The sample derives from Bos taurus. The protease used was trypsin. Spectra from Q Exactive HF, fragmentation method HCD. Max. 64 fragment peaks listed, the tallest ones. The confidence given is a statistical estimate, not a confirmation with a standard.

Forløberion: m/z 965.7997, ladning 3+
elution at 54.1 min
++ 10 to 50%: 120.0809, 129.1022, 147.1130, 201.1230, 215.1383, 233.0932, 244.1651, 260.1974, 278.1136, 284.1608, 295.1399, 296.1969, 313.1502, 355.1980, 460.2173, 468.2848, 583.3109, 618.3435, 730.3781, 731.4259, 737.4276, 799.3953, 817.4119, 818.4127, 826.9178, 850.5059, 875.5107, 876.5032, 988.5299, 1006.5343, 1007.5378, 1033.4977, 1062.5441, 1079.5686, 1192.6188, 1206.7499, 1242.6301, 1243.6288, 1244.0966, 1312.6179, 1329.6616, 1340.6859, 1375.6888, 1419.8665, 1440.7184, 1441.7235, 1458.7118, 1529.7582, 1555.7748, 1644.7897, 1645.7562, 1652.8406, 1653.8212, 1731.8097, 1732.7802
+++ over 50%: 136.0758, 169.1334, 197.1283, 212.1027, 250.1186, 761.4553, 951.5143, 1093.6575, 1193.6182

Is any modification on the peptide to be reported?
Modifications to report: none.

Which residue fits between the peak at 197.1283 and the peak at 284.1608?
Spacing 87.0325 -> serine (S), residue mass 87.0320.

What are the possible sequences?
{"PVSALDFSFSLSDAESYQGYIDDLKK": 0.99}

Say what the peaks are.
y1+ at 147.1130, y5+ at 618.3435, y6+ at 731.4259, y8+ at 951.5143, y9+ at 1079.5686, y10+ at 1242.6301, y11+ at 1329.6616, y12+ at 1458.7118, y13+ at 1529.7582, y14+ at 1644.7897, y15+ at 1731.8097, b2+ at 197.1283, b3+ at 284.1608, b4+ at 355.1980, b5+ at 468.2848, b6+ at 583.3109, b7+ at 730.3781, b8+ at 817.4119, y1-H2O+ at 129.1022, y9-NH3+ at 1062.5441, y12-H2O+ at 1440.7184, b8-H2O+ at 799.3953, b10-H2O+ at 1033.4977, a2+ at 169.1334, immonium F at 120.0809, immonium Y at 136.0758, y10+ 13C at 1243.6288

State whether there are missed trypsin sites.
1 left uncut: after K25.

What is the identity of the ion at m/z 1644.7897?
The peak at m/z 1644.7897 is the ion y14+, which here means the last 14 residues (DAESYQGYIDDLKK), charge 1+.

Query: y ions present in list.
y1, y5, y6, y8, y9, y10, y11, y12, y13, y14 and y15.